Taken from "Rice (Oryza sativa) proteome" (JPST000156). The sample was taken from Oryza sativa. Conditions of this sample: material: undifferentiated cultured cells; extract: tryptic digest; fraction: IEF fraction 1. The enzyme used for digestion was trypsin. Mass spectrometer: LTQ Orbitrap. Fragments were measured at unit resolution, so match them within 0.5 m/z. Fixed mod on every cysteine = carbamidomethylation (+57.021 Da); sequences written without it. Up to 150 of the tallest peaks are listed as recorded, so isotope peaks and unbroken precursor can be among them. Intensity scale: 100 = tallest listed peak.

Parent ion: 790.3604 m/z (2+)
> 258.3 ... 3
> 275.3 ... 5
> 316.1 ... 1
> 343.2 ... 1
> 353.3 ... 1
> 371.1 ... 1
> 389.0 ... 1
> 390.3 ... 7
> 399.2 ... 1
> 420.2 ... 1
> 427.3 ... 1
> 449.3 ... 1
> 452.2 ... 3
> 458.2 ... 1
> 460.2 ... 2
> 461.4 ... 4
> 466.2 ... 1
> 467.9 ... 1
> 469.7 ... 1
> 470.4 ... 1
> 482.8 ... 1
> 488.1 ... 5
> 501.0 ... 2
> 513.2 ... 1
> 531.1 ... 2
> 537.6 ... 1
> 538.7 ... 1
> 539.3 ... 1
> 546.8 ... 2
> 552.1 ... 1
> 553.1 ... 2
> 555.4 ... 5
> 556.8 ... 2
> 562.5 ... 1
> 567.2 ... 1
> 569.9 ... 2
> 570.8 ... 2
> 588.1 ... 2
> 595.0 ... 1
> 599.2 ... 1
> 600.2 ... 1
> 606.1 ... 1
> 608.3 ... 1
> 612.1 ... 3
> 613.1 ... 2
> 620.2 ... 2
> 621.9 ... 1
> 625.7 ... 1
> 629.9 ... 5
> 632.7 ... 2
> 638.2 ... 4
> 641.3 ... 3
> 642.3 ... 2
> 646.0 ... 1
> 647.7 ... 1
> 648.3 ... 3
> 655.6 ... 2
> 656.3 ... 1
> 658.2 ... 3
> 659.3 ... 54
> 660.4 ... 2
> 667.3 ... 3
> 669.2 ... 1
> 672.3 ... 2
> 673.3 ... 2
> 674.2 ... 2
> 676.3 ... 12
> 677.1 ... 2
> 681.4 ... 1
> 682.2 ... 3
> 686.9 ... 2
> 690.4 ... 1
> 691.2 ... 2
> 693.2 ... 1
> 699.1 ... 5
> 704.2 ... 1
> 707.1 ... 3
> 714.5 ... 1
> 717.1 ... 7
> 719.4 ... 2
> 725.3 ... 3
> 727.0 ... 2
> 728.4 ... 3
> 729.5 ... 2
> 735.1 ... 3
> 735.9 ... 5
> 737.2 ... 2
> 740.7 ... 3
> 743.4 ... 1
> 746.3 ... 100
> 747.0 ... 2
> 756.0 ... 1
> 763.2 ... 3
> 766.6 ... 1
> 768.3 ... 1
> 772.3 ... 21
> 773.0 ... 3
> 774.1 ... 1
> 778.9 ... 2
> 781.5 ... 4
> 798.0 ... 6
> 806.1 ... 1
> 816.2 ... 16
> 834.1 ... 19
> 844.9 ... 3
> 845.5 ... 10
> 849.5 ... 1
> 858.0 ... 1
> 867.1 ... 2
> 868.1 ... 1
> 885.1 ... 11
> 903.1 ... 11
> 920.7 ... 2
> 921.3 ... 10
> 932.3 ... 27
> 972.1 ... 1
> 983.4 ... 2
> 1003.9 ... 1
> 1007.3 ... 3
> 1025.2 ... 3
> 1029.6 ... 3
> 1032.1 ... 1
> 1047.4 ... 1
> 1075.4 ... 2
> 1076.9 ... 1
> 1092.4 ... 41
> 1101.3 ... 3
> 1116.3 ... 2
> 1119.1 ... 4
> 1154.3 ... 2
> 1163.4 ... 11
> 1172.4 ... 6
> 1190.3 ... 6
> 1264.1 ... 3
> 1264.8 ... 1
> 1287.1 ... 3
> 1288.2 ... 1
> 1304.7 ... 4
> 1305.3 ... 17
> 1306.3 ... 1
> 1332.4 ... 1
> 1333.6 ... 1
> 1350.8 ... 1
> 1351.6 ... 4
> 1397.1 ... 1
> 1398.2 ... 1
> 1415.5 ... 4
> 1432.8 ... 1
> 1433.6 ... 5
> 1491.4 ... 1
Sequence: VESTACSVSPTADQK
How sure: 0.99
Could also be: n/a
Mass error: -8.4 ppm
Bond coverage: 11 of 14
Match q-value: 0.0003
Precursor neutral mass: 1578.706 Da
Residues whose order the peaks leave open: S3-T4, P10-A12
Marked peaks: 390.3 = y3; 460.2 = a5; 488.1 = b5; 546.8 = y10++; 641.3 = y6-H2O; 648.3 = b6; 659.3 = y6; 660.4 = y6 isotope; 676.3 = y13++; 717.1 = b7-H2O; 735.1 = b7; 740.7 = y14++; 746.3 = y7; 816.2 = b8-H2O; 834.1 = b8; 845.5 = y8; 903.1 = b9-H2O; 921.3 = b9; 932.3 = y9; 1075.4 = y10-NH3; 1092.4 = y10; 1101.3 = b11-H2O; 1163.4 = y11; 1172.4 = b12-H2O; 1190.3 = b12; 1305.3 = b13; 1306.3 = b13 isotope; 1351.6 = y13; 1415.5 = b14-H2O; 1433.6 = b14